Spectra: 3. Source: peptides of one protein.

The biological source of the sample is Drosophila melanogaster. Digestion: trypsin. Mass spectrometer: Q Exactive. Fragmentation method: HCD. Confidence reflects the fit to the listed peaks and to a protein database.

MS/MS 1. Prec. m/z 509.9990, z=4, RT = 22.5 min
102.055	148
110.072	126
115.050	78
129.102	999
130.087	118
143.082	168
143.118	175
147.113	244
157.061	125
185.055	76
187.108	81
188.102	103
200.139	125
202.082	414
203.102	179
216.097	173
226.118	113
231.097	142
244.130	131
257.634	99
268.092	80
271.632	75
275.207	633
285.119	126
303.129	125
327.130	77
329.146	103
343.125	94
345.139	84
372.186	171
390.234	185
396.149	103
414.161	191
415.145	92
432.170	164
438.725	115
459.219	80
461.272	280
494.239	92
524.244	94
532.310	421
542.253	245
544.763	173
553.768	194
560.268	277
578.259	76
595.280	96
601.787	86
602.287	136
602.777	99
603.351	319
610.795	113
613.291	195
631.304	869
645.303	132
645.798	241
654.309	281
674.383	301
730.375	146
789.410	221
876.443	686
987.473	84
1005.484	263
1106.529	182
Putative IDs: {"AKGDSTAVSNTESDAAAADKK": 0.99}
Peak labels: 102.055 (imm(E)) | 129.102 (y1-H2O) | 130.087 (y1-NH3) | 143.082 (internal AA) | 147.113 (y1) | 187.108 (y3-NH3^2) | 188.102 (internal NT-CO) | 200.139 (b2) | 202.082 (internal SN) | 203.102 (internal TE-CO) | 216.097 (internal NT) | 231.097 (internal TE) | 244.130 (internal DK) | 271.632 (b6-H2O^2) | 275.207 (y2) | 285.119 (internal SNT-H2O) | 303.129 (internal SNT) | 327.130 (internal NTE-H2O) | 329.146 (internal DAAA) | 345.139 (internal NTE) | 372.186 (b4) | 390.234 (y3) | 432.170 (internal SNTE) | 438.725 (y9^2) | 459.219 (b5) | 461.272 (y4) | 494.239 (y10-H2O^2) | 532.310 (y5) | 542.253 (b6-H2O) | 544.763 (y11-H2O^2) | 553.768 (y11^2) | 560.268 (b6) | 601.787 (y12-H2O^2) | 603.351 (y6) | 610.795 (y12^2) | 613.291 (y19^3) | 631.304 (b7) | 645.303 (y13-H2O^2) | 645.798 (y13-NH3^2) | 654.309 (y13^2) | 674.383 (y7) | 730.375 (b8) | 789.410 (y8) | 876.443 (y9) | 987.473 (y10-H2O) | 1005.484 (y10) | 1106.529 (y11)

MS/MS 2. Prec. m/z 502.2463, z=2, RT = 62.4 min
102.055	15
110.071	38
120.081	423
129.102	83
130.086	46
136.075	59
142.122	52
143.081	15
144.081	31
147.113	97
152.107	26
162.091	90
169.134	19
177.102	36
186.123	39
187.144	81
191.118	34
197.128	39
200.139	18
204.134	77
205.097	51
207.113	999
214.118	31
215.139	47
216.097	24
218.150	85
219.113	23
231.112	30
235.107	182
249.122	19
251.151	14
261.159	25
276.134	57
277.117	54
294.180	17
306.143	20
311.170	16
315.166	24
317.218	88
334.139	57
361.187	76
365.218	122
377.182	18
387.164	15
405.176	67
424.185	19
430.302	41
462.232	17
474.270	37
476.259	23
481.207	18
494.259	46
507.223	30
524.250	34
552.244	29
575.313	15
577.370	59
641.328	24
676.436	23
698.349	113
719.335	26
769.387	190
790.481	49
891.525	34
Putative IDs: {"SFAGFEFAK": 0.99}
Peak labels: 102.055 (imm(E)) | 120.081 (imm(F)) | 129.102 (y1-H2O) | 130.086 (y1-NH3) | 147.113 (y1) | 177.102 (internal GF-CO) | 191.118 (internal FA-CO) | 200.139 (y2-H2O) | 205.097 (internal GF) | 207.113 (a2) | 218.150 (y2) | 219.113 (internal FA) | 235.107 (b2) | 249.122 (internal FE-CO) | 276.134 (internal FAG) | 277.117 (internal FE) | 306.143 (b3) | 334.139 (internal GFE) | 365.218 (y3) | 405.176 (internal AGFE) | 424.185 (internal FEF) | 481.207 (internal GFEF) | 494.259 (y4) | 641.328 (y5) | 698.349 (y6) | 769.387 (y7)

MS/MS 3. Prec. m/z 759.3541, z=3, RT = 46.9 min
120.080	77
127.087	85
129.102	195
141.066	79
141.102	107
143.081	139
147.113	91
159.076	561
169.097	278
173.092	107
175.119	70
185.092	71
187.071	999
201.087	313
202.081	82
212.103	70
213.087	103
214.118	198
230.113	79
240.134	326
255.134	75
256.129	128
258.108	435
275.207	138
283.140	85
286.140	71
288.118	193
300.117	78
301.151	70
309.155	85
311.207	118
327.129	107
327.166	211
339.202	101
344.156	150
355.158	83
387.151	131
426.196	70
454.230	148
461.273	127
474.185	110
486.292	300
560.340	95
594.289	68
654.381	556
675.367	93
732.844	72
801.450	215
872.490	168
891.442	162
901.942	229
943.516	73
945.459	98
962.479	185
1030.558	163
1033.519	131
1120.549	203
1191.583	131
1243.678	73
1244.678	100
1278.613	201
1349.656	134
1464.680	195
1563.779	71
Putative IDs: {"DAAESPAAVDASASAATDDVADKK": 0.99}
Peak labels: 129.102 (y1-H2O) | 141.102 (internal PA-CO) | 143.081 (internal AA) | 147.113 (y1) | 159.076 (a2) | 169.097 (internal PA) | 173.092 (internal AT) | 185.092 (internal SP) | 187.071 (b2) | 201.087 (internal AE) | 230.113 (a3) | 240.134 (internal PAA) | 256.129 (internal SPA) | 258.108 (b3) | 275.207 (y2) | 286.140 (internal AVD) | 288.118 (internal AES) | 301.151 (internal ASAA) | 327.166 (internal SPAA) | 339.202 (internal PAAV) | 387.151 (b4) | 454.230 (internal PAAVD) | 461.273 (y4) | 474.185 (b5) | 560.340 (y5) | 675.367 (y6) | 732.844 (y15^2) | 891.442 (y8) | 901.942 (y19^2) | 945.459 (y20^2) | 962.479 (y9) | 1033.519 (y10) | 1120.549 (y11) | 1191.583 (y12) | 1278.613 (y13) | 1349.656 (y14) | 1464.680 (y15)

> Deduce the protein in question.
Protein DEK (Dek, Q8T0D3).

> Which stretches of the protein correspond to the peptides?
DAAESPAAVDASASAATDDVADKK (51-74), AKGDSTAVSNTESDAAAADKK (75-95), SFAGFEFAK (268-276).

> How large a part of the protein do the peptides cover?
They account for 54 of the protein's 669 residues (8%).